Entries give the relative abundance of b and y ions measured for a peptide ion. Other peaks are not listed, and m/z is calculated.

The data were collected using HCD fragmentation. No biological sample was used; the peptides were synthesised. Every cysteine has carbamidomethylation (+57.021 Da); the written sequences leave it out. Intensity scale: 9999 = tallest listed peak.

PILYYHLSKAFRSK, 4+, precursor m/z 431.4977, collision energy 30
147.113 1300 "y1"
211.144 4099 "b2"
234.145 300 "y2"
269.161 400 "y4^2"
304.679 1400 "y5^2"
324.228 2400 "b3"
358.545 1400 "y9^3"
368.727 1000 "y6^2"
390.246 900 "y3"
394.211 1300 "b6^2"
396.225 300 "b10^3"
412.243 2600 "y7^2"
412.900 800 "y10^3"
450.753 200 "b7^2"
467.254 1700 "y11^3"
468.785 3200 "y8^2"
487.292 1500 "b4"
494.269 200 "b8^2"
504.949 3899 "y12^3"
537.314 9398 "y4"
542.644 700 "y13^3"
608.352 4299 "y5"
618.846 7797 "y10^2"
650.355 600 "b5"
700.378 9999 "y11^2"
736.446 1100 "y6"
756.920 3601 "y12^2"
787.414 200 "b6"
823.478 3000 "y7"
936.562 1899 "y8"
1073.621 400 "y9"

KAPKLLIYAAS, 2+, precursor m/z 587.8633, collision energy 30
106.050 3192 "y1"
177.087 9999 "y2"
200.139 6384 "b2"
248.124 3192 "y3"
382.773 851 "b7^2"
411.187 1276 "y4"
464.305 1702 "b8^2"
499.823 3831 "b9^2"
535.342 3618 "b10^2"
538.371 1489 "b5"
651.455 2553 "b6"
764.539 7662 "b7"
927.603 6597 "b8"
975.587 5745 "y9"
998.640 9786 "b9"
1046.625 1489 "y10"

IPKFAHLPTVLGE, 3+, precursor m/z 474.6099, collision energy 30
148.060 7299 "y1"
205.082 9999 "y2"
211.144 700 "b2"
318.166 800 "y3"
339.239 200 "b3"
347.705 600 "b6^2"
404.247 900 "b7^2"
452.774 400 "b8^2"
486.307 100 "b4"
503.298 3701 "b9^2"
552.832 6601 "b10^2"
557.345 100 "b5"
609.374 700 "b11^2"
637.885 400 "b12^2"
694.404 1400 "b6"
807.488 2199 "b7"
1005.588 300 "b9"
1104.656 1200 "b10"